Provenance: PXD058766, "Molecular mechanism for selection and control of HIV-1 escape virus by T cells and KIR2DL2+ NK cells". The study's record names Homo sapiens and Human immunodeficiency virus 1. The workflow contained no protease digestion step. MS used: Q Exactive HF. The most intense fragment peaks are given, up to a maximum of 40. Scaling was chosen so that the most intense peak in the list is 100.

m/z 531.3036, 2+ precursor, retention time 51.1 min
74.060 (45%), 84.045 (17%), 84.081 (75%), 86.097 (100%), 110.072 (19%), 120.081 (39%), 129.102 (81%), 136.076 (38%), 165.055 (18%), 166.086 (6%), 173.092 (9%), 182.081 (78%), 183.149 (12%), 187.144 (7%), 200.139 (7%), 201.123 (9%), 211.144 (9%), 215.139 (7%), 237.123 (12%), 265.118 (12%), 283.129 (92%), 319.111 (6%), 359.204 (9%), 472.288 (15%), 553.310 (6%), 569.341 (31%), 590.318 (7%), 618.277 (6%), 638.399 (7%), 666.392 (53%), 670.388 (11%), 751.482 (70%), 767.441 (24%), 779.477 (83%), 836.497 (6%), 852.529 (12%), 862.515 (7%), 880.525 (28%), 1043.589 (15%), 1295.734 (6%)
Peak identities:
182.08 → y1 +Y
283.13 → y2 +T
590.32 → y5 +PPI
359.20 → b3 +TTR
472.29 → b4 +L
569.34 → b5 +P
666.39 → b6 +P
779.48 → b7 +I
880.53 → b8 +T
265.12 → y2-H2O
862.52 → b8-H2O
74.06 → a1
638.40 → a6
751.48 → a7
852.53 → a8
183.15 → internal LP-CO
187.14 → internal IT-CO
211.14 → internal LP
215.14 → internal IT
86.10 → immonium L/I
136.08 → immonium Y
First choice: TTRLPPITY
Reliability: 99%
PTMs: none; Calculated monoisotopic mass: 1060.5917 Da; Share of listed intensity explained: 66%; Organism: Homo sapiens; Order not fixed by the main ion series: T1-R3